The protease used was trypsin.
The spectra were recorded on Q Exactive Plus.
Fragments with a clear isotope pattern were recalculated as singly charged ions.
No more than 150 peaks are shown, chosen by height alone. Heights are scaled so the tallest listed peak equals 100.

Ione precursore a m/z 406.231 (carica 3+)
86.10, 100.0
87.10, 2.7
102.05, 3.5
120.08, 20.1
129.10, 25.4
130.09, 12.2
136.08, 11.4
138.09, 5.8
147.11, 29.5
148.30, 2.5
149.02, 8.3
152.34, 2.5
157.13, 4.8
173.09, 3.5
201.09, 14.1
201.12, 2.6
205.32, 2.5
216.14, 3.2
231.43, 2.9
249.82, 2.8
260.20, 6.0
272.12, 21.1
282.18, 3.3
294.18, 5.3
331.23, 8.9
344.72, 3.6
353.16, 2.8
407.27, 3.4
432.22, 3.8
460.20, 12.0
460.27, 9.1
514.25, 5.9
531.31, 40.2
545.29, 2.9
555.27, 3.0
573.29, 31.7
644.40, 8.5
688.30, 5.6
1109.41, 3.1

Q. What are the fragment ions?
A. y1 +K = 147.11, y2 +L = 260.20, y3 +A = 331.23, y4 +E = 460.27, y5 +A = 531.31, y6 +L = 644.40, b2 +SK = 216.14, b3^2 +E = 173.09, b4 +D = 460.20, b5 +L = 573.29, y1-H2O = 129.10, y1-NH3 = 130.09, a5 = 545.29, internal AE = 201.09, internal AEA = 272.12, imm(L/I) = 86.10, imm(E) = 102.05, imm(L/I) M+1 = 87.10

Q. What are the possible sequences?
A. SKEDLLAEALK
ID confidence: 99%
Other contenders: none

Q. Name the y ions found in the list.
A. y1, y2, y3, y4, y5 and y6.

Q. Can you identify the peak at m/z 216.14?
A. The peak at m/z 216.14 is b2: the first 2 residues (SK), charge 1+.